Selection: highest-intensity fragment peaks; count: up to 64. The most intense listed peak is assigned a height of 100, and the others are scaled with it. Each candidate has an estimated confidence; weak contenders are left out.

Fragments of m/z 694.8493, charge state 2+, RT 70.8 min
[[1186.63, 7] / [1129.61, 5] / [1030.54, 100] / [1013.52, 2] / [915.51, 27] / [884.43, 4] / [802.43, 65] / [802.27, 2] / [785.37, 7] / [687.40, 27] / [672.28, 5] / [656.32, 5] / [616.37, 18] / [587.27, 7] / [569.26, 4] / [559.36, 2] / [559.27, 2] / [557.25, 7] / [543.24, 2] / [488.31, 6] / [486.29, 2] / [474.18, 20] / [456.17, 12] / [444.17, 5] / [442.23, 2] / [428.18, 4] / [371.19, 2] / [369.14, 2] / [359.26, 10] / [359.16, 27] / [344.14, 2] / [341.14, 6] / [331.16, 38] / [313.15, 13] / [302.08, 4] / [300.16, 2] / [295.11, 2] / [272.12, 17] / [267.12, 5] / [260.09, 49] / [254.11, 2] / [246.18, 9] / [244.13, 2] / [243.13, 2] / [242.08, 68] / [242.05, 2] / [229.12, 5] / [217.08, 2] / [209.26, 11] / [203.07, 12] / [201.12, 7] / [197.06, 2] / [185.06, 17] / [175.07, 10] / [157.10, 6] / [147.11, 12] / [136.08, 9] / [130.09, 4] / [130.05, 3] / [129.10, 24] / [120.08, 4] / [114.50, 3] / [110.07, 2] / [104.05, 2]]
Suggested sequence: DSGVDIDAGAELVK
Posterior probability: 99%
Molecular formula: C58H97N15O24
Precursor error: +0.7 ppm
Intensity explained: 85%
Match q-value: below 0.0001
Measured neutral mass: 1387.684 Da
Matched peaks:
y(1) 147.11
y(2) 246.18
y(3) 359.26
y(4) 488.31
y(6) 616.37
y(7) 687.40
y(8) 802.43
y(9) 915.51
y(10) 1030.54
y(11) 1129.61
y(12) 1186.63
b(2) 203.07
b(3) 260.09
b(4) 359.16
b(5) 474.18
b(6) 587.27
y(1)-H2O 129.10
y(1)-NH3 130.09
y(10)-NH3 1013.52
b(2)-H2O 185.06
b(3)-H2O 242.08
b(4)-H2O 341.14
b(5)-H2O 456.17
b(6)-H2O 569.26
a(2) 175.07
a(4) 331.16
a(6) 559.27
GV internal 157.10
DI-CO internal 201.12
DI internal 229.12
EL internal 243.13
SGV internal 244.13
GVD internal 272.12
IDA internal 300.16
DID internal 344.14
GAEL internal 371.19

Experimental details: The sample under study is from Arabidopsis thaliana. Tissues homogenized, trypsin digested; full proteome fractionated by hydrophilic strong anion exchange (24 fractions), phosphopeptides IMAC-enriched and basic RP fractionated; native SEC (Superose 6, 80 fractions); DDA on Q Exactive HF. Conditions of this sample: strain: Columbia-0; genotype: wild type. The proteins underwent trypsin digestion. Precursors were fragmented using HCD; instrument: Q Exactive HF.